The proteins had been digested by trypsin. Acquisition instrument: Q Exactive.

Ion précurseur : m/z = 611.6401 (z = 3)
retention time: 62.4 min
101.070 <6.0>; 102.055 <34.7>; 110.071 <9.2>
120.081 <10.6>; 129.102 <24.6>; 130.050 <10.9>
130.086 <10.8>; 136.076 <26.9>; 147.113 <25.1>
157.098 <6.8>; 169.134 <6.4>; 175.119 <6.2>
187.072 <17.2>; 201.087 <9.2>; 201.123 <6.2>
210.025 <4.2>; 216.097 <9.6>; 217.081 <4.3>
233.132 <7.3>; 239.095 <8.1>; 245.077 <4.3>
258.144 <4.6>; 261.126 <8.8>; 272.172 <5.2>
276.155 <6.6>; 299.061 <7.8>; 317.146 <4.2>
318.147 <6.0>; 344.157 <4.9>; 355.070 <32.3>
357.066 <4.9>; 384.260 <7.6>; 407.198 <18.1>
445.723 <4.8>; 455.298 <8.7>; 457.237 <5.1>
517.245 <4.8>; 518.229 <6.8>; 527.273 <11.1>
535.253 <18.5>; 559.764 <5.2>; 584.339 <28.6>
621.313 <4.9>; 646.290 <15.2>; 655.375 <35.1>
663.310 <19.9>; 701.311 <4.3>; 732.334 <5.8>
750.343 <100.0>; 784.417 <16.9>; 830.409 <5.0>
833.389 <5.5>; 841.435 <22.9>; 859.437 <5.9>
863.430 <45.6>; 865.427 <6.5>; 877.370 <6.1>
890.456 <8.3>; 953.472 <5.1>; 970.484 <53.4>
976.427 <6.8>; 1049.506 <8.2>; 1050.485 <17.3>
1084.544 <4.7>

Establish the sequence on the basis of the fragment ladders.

Taking the precursor at m/z 611.6401 with its charge of 3+, we get a neutral mass of 1831.898 Da.

y ladder, read from the C-terminal end, beginning with water plus a proton (19.018):
y1 147.113: +128.095 = K
y2 276.155: +129.042 = E
y3 407.198: +131.043 = M
y4 535.253: +128.055 = Q
y5 663.310: +128.057 = Q
y6 750.343: +87.033 = S
y7 863.430: +113.087 = L/I
From the final y ion to the whole peptide (MH+): 969.48 = an unresolved gap

Stepping through the b ions from the N-terminus, beginning from a proton (1.007):
b 384.260: +383.253 = an unresolved gap
b 455.298: +71.038 = A
b 584.339: +129.041 = E
b 655.375: +71.036 = A
b 784.417: +129.042 = E
b 841.435: +57.018 = G
b 970.484: +129.049 = E

Result: (383.253 Da)AEAEGELSQQMEK, incomplete where a mass is shown. L is written for L/I.

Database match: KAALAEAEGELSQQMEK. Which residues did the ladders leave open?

The gap of 383.253 is KAAL, calculated 383.253.
The whole peptide comes to 1831.899 Da, against 1831.898 measured.

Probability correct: 0.99
Assignments:
147.113 y1
276.155 y2
407.198 y3
535.253 y4
663.310 y5
750.343 y6
863.430 y7
384.260 b4
455.298 b5
584.339 b6
655.375 b7
784.417 b8
841.435 b9
970.484 b10
129.102 y1-H2O
130.086 y1-NH3
258.144 y2-H2O
517.245 y4-H2O
518.229 y4-NH3
646.290 y5-NH3
732.334 y6-H2O
187.072 int EG
201.087 int AE
201.123 int LS
216.097 int SQ
344.157 int SQQ
457.237 int LSQQ
101.070 immonium Q
102.055 immonium E